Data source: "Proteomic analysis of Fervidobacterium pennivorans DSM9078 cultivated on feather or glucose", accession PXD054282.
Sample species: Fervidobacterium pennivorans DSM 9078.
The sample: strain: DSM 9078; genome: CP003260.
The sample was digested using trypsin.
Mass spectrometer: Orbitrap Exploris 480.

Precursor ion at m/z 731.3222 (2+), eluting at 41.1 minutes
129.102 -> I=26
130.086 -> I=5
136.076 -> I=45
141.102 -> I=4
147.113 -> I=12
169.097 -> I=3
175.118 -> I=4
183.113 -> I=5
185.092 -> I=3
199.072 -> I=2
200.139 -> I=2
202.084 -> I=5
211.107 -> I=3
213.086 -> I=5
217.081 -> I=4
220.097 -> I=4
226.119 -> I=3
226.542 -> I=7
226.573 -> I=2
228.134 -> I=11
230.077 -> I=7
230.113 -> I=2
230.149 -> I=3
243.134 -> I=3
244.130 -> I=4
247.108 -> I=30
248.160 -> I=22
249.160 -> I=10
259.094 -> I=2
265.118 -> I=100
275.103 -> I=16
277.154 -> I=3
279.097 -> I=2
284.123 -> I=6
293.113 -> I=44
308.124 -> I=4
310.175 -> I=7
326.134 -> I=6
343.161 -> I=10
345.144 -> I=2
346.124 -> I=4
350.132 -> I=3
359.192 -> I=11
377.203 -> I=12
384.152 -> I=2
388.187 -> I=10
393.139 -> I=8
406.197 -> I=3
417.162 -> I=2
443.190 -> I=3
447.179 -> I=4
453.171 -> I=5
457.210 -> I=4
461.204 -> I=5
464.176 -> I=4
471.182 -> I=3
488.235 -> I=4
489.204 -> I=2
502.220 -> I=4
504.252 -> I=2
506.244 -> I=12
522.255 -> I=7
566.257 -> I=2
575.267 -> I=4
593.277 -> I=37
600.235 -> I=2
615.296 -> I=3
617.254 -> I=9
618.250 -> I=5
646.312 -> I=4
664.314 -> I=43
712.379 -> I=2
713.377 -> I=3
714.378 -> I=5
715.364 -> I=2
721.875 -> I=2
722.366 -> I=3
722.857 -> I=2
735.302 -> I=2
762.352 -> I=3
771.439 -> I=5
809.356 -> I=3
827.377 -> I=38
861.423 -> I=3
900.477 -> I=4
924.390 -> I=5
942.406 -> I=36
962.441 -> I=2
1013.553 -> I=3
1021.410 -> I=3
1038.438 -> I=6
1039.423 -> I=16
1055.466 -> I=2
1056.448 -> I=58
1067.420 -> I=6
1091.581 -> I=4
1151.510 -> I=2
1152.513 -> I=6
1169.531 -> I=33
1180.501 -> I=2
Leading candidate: EYLNDYASEETK
Conf.: firm
Chemical formula: C63H92N14O26; Calculated mass: 1460.6307 Da; Matched intensity: 75%; Source protein: Iron-only hydrogenase maturation protein HydG (Ferpe_0289, H9UA87); Position in protein: 422-433; Species: Fervidobacterium pennivorans; Neutral mass: 1460.630 Da; Stretches of unproven order: E1-Y2
Identified fragments: 129.102 is y1-H2O; 130.086 is y1-NH3; 136.076 is Y immonium; 147.113 is y1; 199.072 is int(SE-H2O); 200.139 is int(LN-CO); 202.084 is int(ND-CO); 217.081 is int(SE); 228.134 is int(LN); 230.077 is int(ND); 230.149 is y2-H2O; 248.160 is y2; 249.160 is int(YL-CO); 259.094 is int(EE); 265.118 is a2; 275.103 is b2-H2O; 277.154 is int(YL); 279.097 is int(DY); 293.113 is b2; 343.161 is int(LND); 346.124 is int(SEE); 350.132 is int(DYA); 359.192 is y3-H2O; 377.203 is y3; 388.187 is b3-H2O; 393.139 is int(NDY); 406.197 is b3; 417.162 is int(ASEE); 464.176 is int(NDYA); 488.235 is y4-H2O; 506.244 is y4; 575.267 is y5-H2O; 593.277 is y5; 617.254 is b5-H2O; 664.314 is y6; 827.377 is y7; 924.390 is y8-H2O; 942.406 is y8; 1038.438 is y9-H2O; 1039.423 is y9-NH3; 1056.448 is y9; 1152.513 is y10-NH3; 1169.531 is y10